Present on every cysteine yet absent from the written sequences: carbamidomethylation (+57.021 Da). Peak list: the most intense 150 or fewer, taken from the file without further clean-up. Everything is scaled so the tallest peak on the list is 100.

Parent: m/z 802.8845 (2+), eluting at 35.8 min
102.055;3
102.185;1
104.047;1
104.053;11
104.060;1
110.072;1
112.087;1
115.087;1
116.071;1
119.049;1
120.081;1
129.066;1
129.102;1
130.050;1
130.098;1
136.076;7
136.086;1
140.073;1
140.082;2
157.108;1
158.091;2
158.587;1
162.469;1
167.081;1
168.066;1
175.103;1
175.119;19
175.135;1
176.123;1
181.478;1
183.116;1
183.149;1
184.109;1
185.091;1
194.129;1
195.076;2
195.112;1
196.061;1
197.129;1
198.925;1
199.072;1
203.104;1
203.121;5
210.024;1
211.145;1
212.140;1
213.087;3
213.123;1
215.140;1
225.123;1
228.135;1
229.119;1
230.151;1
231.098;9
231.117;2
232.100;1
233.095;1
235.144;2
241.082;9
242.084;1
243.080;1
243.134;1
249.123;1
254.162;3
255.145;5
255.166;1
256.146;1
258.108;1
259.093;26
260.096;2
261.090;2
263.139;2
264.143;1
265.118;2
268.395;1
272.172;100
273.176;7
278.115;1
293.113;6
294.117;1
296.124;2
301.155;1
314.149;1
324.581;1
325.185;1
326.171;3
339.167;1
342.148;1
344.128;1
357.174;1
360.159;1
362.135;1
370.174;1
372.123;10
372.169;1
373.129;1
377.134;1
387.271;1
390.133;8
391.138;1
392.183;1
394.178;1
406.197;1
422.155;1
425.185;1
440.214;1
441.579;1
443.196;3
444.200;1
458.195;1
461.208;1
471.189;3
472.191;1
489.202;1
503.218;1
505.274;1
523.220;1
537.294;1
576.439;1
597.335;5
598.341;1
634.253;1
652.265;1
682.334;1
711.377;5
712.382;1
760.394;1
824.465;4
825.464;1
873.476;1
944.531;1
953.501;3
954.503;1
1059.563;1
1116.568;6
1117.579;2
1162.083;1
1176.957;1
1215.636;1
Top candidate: EEMVYELNPLDPR
Match confidence: secure
PTMs: none
Chemical formula: C70H109N17O24S
Monoisotopic mass: 1603.7552 Da
Error: -0.5 ppm
Share of listed intensity explained: 88%
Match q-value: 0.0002
Order not fixed by the main ion series: P9-D11
Peak identities:
a1 102.055
imm M 104.053
imm R-NH3 112.087
imm Y 136.076
y1-H2O 157.108
y1-NH3 158.091
y1 175.119
y1 isotope 176.123
internal PL-CO 183.149
internal DP-CO 185.091
internal MV-CO 203.121
internal PL 211.145
internal DP 213.087
internal EL-CO 215.140
internal EL-H2O 225.123
internal LN 228.135
internal LD 229.119
a2 231.098
internal MV 231.117
a2 isotope 232.100
internal EM-CO 233.095
internal VY-CO 235.144
b2-H2O 241.082
b2-H2O isotope 242.084
internal EM-H2O 243.080
internal EL 243.134
y2-H2O 254.162
y2-NH3 255.145
y2-H2O isotope 255.166
y2-NH3 isotope 256.146
b2 259.093
b2 isotope 260.096
internal EM 261.090
internal VY 263.139
internal VY isotope 264.143
internal YE-CO 265.118
y2 272.172
y2 isotope 273.176
internal YE 293.113
internal YE isotope 294.117
internal LNP 325.185
internal PLD 326.171
internal EMV-H2O 342.148
internal EMV 360.159
a3 362.135
y3-NH3 370.174
b3-H2O 372.123
b3-H2O isotope 373.129
b3 390.133
b3 isotope 391.138
internal VYE 392.183
internal MVY 394.178
internal YEL 406.197
internal NPLD 440.214
a4 461.208
b4-H2O 471.189
b4-H2O isotope 472.191
b4 489.202
internal EMVY 523.220
y5 597.335
y5 isotope 598.341
b5-H2O 634.253
b5 652.265
y6 711.377
y6 isotope 712.382
y7 824.465
y7 isotope 825.464
y8 953.501
y8 isotope 954.503
y9 1116.568
y9 isotope 1117.579
y10 1215.636

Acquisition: The protease here was trypsin. Which instrument and fragmentation? Q Exactive and HCD.